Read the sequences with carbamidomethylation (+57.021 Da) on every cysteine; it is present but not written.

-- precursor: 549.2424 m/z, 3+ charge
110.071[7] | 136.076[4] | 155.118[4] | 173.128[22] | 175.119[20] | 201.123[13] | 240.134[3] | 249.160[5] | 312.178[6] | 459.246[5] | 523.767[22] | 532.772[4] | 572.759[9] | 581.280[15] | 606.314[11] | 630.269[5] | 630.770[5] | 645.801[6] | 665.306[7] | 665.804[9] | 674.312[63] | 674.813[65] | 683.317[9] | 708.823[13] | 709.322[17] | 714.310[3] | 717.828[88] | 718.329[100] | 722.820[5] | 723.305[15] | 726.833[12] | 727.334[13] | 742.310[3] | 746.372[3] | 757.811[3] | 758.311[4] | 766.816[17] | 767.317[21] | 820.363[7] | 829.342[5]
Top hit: LSGEDS[+79.9663]GRGTFFHR [favoured]; else LSGEDSGRGT[+79.9663]FFHR [outside chance]
The doubt is over which residue is modified.
Neutral mass: 1644.705 Da
Ions assigned under the best match:
110.071[7] [imm(H)] | 136.076[4] [?] | 155.118[4] [?] | 173.128[22] [a2] | 175.119[20] [y1] | 201.123[13] [b2] | 240.134[3] [b3-H2O] | 249.160[5] [?] | 312.178[6] [y2] | 459.246[5] [y3] | 523.767[22] [y9-H3PO4(2+)] | 532.772[4] [?] | 572.759[9] [y9(2+)] | 581.280[15] [y10-H3PO4(2+)] | 606.314[11] [y4] | 630.269[5] [y10(2+)] | 630.770[5] [y10(2+) isotope] | 645.801[6] [y11-H3PO4(2+)] | 665.306[7] [?] | 665.804[9] [?] | 674.312[63] [y12-H3PO4(2+)] | 674.813[65] [y12-H3PO4(2+) isotope] | 683.317[9] [?] | 708.823[13] [?] | 709.322[17] [?] | 714.310[3] [?] | 717.828[88] [y13-H3PO4(2+)] | 718.329[100] [y13-H3PO4(2+) isotope] | 722.820[5] [?] | 723.305[15] [y12(2+)] | 726.833[12] [?] | 727.334[13] [?] | 742.310[3] [?] | 746.372[3] [y6-H2O] | 757.811[3] [y13-H2O(2+)] | 758.311[4] [y13-NH3(2+)] | 766.816[17] [y13(2+)] | 767.317[21] [y13(2+) isotope] | 820.363[7] [?] | 829.342[5] [?]

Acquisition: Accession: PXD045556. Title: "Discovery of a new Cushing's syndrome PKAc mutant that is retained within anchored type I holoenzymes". The study covers Escherichia coli and Homo sapiens. Conditions of this sample: material: purified recombinant PKA catalytic subunit; genotype: PKAc W196G; method: nano-LC C18, Orbitrap Fusion, HCD DDA.